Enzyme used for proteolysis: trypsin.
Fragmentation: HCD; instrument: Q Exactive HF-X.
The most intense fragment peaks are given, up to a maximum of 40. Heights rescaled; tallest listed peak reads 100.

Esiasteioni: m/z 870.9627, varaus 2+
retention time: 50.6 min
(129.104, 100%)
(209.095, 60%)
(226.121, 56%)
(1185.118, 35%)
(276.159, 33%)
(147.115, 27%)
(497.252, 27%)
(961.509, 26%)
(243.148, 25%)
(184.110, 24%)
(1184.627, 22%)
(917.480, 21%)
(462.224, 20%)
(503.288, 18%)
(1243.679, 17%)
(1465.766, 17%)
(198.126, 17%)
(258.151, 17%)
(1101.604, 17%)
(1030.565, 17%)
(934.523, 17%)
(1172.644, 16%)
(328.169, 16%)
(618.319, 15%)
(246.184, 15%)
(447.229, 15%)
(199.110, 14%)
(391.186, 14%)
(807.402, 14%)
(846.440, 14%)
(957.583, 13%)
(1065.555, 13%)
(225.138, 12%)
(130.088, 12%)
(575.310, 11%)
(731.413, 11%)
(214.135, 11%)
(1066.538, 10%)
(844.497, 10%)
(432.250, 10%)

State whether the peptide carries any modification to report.
The answer is no.

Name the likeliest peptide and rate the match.
  GRPADNPLIMTIADEK - 99%

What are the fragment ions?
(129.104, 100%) [y1-H2O]
(209.095, 60%) [unassigned]
(226.121, 56%) [unassigned]
(1185.118, 35%) [unassigned]
(276.159, 33%) [y2]
(147.115, 27%) [y1]
(497.252, 27%) [b5]
(961.509, 26%) [unassigned]
(243.148, 25%) [unassigned]
(184.110, 24%) [unassigned]
(1184.627, 22%) [unassigned]
(917.480, 21%) [unassigned]
(462.224, 20%) [y4]
(503.288, 18%) [unassigned]
(1243.679, 17%) [unassigned]
(1465.766, 17%) [b14]
(198.126, 17%) [unassigned]
(258.151, 17%) [y2-H2O]
(1101.604, 17%) [unassigned]
(1030.565, 17%) [unassigned]
(934.523, 17%) [b9]
(1172.644, 16%) [unassigned]
(328.169, 16%) [unassigned]
(618.319, 15%) [unassigned]
(246.184, 15%) [unassigned]
(447.229, 15%) [unassigned]
(199.110, 14%) [unassigned]
(391.186, 14%) [y3]
(807.402, 14%) [y7]
(846.440, 14%) [unassigned]
(957.583, 13%) [unassigned]
(1065.555, 13%) [b10]
(225.138, 12%) [unassigned]
(130.088, 12%) [y1-NH3]
(575.310, 11%) [y5]
(731.413, 11%) [unassigned]
(214.135, 11%) [b2]
(1066.538, 10%) [unassigned]
(844.497, 10%) [unassigned]
(432.250, 10%) [unassigned]

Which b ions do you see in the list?
b2, b5, b9, b10 and b14.